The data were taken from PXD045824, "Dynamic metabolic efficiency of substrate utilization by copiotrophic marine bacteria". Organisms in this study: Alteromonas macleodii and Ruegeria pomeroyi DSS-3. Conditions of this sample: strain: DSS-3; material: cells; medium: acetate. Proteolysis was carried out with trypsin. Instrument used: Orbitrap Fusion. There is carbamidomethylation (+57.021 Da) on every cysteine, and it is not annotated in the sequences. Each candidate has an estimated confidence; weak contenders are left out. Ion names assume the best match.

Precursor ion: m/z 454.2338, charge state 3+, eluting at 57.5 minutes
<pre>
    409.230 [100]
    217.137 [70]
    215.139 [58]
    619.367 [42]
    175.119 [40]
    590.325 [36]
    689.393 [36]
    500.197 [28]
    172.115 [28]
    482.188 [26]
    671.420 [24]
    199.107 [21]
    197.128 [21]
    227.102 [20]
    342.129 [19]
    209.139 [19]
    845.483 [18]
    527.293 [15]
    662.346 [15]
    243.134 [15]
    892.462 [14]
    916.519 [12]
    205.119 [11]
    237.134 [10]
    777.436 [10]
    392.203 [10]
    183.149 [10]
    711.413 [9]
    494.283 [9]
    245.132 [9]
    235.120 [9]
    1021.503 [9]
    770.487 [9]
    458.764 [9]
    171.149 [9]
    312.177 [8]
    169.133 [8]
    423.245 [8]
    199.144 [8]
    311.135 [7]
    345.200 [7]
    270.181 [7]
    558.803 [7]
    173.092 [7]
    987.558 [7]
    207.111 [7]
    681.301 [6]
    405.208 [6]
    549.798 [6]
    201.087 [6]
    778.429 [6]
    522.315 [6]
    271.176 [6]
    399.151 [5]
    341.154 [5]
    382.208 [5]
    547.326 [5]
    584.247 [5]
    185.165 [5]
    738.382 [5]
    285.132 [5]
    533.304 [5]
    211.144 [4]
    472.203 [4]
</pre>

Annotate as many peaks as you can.
y1 175.12 | y2 312.18 | y3 409.23 | y3 2+ 205.12 | y4 522.32 | y5 619.37 | y7 777.44 | y8 892.46 | y9 1021.50 | b2 243.13 | y3-NH3 392.20 | a2 215.14 | int PED 342.13 | int PEDG 399.15 | int PEDGT 500.20

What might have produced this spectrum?
ELPEDGTPLPHR
Assignment confidence: 99%
Other possibilities: n/a
Apparently also in the isolation window: MLEAAGVVGKTER, charge 3, m/z 454.25; its peaks: b2 245.13 | y3 405.21 | y4 533.30 | y5 590.33 | y6 689.39 | y8 845.48 | y9 916.52 | y10 987.56